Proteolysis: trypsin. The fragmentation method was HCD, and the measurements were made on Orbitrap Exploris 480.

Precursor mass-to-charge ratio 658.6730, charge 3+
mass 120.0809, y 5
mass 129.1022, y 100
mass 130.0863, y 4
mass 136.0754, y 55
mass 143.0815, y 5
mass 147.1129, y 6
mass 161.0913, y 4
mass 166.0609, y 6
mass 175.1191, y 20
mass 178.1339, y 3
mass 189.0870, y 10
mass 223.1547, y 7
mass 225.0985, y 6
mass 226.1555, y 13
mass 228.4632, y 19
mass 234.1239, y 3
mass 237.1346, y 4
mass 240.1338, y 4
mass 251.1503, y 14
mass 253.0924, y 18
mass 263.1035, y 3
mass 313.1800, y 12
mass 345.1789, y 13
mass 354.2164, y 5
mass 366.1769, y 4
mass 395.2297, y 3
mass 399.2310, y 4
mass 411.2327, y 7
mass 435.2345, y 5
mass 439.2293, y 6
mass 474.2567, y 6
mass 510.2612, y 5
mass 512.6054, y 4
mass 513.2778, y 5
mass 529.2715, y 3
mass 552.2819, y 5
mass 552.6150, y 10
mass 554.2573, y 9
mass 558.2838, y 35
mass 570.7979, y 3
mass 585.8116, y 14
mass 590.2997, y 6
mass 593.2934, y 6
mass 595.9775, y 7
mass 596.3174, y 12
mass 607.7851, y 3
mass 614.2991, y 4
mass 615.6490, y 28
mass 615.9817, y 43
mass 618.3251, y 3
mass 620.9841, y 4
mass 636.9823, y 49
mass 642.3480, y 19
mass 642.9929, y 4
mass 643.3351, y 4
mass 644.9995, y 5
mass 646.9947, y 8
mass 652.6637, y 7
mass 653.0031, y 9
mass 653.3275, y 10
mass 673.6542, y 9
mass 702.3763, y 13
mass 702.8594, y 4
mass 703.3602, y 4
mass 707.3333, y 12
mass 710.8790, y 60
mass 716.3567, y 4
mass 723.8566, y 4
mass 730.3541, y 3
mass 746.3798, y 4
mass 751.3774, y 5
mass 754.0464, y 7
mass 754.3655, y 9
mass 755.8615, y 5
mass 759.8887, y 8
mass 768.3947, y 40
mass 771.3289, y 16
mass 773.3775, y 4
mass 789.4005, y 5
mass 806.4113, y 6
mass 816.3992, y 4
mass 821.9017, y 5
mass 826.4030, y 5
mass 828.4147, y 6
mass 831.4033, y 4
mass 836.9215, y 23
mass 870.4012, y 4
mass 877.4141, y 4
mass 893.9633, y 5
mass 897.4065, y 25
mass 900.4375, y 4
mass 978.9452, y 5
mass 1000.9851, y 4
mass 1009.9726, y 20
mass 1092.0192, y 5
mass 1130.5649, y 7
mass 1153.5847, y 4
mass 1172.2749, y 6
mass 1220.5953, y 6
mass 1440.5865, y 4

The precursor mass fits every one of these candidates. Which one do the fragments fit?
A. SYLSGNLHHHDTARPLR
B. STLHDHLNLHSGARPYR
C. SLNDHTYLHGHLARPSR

B
Count of matched b and y ions: 2 for A, 11 for B and 3 for C.

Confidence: 99%
Peak identities:
mz,ion
136.0754,imm. Y
161.0913,a2
175.1191,y1
189.0870,b2
366.1769,internal LHD
411.2327,a4
435.2345,y3
439.2293,b4
554.2573,b5
558.2838,y14+++
585.8116,y10++
595.9775,y15+++
596.3174,y15+++ M+1
642.3480,y11++
652.6637,precursor-H2O+++
653.0031,precursor-NH3+++
702.3763,y6-NH3
710.8790,y12++
759.8887,y13-NH3++
768.3947,y13++
789.4005,y7-NH3
828.4147,y14-NH3++
836.9215,y14++
900.4375,b16++
1153.5847,y10-NH3